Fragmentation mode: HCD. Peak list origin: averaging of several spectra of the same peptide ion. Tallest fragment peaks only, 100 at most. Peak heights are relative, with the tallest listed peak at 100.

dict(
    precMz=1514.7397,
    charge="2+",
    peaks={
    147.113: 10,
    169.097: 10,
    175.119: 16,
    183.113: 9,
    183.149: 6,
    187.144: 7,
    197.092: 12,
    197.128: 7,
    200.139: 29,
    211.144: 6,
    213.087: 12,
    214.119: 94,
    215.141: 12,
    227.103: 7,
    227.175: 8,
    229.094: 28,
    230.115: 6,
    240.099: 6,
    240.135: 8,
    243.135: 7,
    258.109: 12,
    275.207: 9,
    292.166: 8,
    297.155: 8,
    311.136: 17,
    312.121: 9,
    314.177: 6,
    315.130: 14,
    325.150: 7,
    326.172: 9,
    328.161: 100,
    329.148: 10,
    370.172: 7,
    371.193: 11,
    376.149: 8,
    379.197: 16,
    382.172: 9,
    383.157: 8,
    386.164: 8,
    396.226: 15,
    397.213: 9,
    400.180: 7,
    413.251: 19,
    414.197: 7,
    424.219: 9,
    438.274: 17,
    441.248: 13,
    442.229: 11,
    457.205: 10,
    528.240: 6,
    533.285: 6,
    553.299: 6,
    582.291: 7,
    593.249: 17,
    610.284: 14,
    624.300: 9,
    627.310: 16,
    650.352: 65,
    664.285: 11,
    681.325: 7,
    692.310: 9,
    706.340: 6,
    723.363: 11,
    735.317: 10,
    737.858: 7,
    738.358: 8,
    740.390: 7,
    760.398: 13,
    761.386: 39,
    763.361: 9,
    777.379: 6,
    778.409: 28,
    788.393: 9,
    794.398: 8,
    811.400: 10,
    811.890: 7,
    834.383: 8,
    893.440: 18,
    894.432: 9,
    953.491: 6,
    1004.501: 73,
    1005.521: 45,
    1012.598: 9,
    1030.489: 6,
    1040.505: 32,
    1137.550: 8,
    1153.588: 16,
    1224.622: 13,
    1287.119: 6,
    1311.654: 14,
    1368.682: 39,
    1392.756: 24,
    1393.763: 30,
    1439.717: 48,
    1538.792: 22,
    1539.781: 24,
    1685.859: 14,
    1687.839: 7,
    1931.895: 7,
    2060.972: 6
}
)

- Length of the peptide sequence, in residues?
  The peptide is 29 residues long.

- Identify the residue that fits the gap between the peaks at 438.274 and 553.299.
  The gap equals 115.025 and corresponds to aspartate (D), which has a residue mass of 115.027.

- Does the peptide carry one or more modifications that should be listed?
  Yes, this peptide has oxidation on M14.

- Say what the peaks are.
  147.113 (y1 +K) | 275.207 (y2 +K) | 438.274 (y3 +Y) | 553.299 (y4 +D) | 650.352 (y5 +P) | 778.409 (y6 +Q) | 893.440 (y7 +D) | 1040.505 (y8 +F) | 1153.588 (y9 +I) | 1224.622 (y10 +A) | 1311.654 (y11 +S) | 1368.682 (y12 +G) | 1439.717 (y13 +A) | 1538.792 (y14 +V) | 1685.859 (y15 +F) | 214.119 (b2 +VN) | 328.161 (b3 +N) | 441.248 (b4 +I) | 627.310 (b6 +GE) | 740.390 (b7 +I) | 760.398 (y6-H2O) | 761.386 (y6-NH3) | 197.092 (b2-NH3) | 311.136 (b3-NH3) | 424.219 (b4-NH3) | 610.284 (b6-NH3) | 723.363 (b7-NH3) | 794.398 (b8-NH3) | 413.251 (a4) | 213.087 (int. PD) | 215.141 (int. EI-CO) | 229.094 (int. NN) | 243.135 (int. EI) | 292.166 (int. YK) | 315.130 (int. AGAD) | 371.193 (int. GEIA) | 376.149 (int. PDY) | 414.197 (int. NIGE) | 894.432 (y7 13C) | 1539.781 (y14 13C)

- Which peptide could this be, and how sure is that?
  VNNIGEIAAAGADM[+15.9949]FVAGSAIFDQPDYKK (99%)

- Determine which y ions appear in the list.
  y1, y2, y3, y4, y5, y6, y7, y8, y9, y10, y11, y12, y13, y14 and y15.